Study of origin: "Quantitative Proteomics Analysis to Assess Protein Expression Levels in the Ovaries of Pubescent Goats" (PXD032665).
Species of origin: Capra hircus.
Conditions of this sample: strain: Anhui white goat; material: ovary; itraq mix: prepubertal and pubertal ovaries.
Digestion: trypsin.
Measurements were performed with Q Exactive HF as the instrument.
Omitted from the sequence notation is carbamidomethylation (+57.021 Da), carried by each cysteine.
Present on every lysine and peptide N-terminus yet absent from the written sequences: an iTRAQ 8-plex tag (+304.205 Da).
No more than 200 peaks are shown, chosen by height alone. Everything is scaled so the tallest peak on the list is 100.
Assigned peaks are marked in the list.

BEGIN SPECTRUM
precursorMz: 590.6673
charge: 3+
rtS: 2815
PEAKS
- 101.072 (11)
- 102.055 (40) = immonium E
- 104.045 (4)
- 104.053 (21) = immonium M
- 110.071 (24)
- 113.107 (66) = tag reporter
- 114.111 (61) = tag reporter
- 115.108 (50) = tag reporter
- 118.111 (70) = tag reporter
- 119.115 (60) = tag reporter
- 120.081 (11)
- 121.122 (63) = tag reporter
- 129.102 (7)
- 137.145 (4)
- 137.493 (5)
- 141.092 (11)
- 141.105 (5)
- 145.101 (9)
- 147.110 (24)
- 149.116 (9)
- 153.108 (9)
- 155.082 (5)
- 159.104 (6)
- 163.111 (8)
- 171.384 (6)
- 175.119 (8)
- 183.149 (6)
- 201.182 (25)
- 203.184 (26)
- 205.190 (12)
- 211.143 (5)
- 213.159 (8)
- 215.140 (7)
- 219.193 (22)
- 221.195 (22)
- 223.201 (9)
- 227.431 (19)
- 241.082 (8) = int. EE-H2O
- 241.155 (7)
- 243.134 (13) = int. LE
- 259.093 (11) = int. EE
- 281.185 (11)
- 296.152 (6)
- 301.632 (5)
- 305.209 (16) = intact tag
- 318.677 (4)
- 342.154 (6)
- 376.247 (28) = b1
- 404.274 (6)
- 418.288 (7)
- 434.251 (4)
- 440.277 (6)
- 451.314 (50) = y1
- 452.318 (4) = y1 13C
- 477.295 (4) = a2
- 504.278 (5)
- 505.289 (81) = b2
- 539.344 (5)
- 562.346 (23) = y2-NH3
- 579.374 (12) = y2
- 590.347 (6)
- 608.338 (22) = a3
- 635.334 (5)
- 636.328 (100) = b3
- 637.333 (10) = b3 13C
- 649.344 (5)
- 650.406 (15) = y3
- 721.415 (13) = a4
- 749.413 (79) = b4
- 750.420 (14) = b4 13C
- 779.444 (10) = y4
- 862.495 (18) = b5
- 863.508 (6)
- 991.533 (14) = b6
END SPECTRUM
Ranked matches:
1. AEMLLEEAQK: 99%
Formula: C63[13C]14H132N18[15N]2O24S
Theoretical neutral mass: 1768.9854 Da
Precursor error: -3.0 ppm
Bonds covered: 9 of 9
Measured neutral mass: 1768.980 Da
Residues whose order the peaks leave open: none